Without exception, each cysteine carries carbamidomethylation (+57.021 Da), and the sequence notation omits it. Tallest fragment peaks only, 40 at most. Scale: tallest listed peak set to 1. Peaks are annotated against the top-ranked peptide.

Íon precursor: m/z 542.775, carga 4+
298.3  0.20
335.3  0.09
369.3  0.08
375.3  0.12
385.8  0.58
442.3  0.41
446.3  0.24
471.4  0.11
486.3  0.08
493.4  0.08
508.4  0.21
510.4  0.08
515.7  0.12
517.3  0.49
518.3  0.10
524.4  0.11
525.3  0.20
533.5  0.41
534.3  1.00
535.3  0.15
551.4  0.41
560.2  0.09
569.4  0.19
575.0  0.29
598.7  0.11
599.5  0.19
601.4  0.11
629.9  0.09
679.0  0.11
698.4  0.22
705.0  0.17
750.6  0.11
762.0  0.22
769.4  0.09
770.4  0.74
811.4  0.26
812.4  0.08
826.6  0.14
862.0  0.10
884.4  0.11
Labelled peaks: 375.3 [y3]; 446.3 [y4]; 517.3 [y5]; 486.3 [y9(2+)]; 750.6 [y14(2+)]; 335.3 [b6(2+)]; 599.5 [b11(2+)]; 705.0 [b13(2+)]; 762.0 [b14(2+)]; 826.6 [b15(2+)]; 551.4 [b15(3+)]; 862.0 [b16(2+)]; 533.5 [b10(2+) or y15(3+)]; 518.3 [y5+i]
Ranking:
1. SKQEPVGDKPMPNNEAASIR, highly likely
Elemental formula: C90H150N28O32S; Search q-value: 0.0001; Taxon: Magallana gigas; Observed mass: 2167.071 Da

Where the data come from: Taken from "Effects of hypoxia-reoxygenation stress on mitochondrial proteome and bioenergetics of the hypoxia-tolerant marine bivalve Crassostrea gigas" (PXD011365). Sample species: Magallana gigas. Sample details: material: gill mitochondria; extract: phosphoprotein-enriched mitochondrial proteins. The digest was prepared with trypsin. Fragment masses are of low resolution, good to about 0.5 m/z.